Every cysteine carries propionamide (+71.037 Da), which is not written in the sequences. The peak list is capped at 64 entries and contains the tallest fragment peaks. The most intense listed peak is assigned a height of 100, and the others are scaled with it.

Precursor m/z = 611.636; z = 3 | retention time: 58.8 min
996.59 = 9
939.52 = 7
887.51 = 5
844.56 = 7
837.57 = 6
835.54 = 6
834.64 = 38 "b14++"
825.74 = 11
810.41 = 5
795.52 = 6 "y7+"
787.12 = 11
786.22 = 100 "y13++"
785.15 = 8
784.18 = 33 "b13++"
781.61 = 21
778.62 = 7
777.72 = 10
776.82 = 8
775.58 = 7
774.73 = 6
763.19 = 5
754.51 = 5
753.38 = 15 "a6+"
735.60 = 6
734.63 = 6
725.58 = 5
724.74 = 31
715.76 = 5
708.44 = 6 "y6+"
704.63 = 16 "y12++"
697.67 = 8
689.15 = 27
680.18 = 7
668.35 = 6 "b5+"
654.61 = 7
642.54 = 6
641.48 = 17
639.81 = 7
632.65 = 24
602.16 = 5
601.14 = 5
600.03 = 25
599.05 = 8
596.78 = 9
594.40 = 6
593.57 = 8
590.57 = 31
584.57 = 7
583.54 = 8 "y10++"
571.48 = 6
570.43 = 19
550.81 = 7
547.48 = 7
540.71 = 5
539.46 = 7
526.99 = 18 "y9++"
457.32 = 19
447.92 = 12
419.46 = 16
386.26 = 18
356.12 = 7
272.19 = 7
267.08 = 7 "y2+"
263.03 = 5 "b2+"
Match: DM[Oxidation]YEIIKESDKVVTF (near certain)
PTMs: oxidation on M2; Chemical formula: C82H129N17O28S; Calculated monoisotopic mass: 1831.8914 Da; Explained intensity: 33%; Measured neutral mass: 1831.886 Da

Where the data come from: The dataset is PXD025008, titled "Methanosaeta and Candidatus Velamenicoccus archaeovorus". enzyme=trypsin. Mass spectrometer LTQ Orbitrap Velos, fragmentation CID. Fragment masses are of low resolution, good to about 0.5 m/z.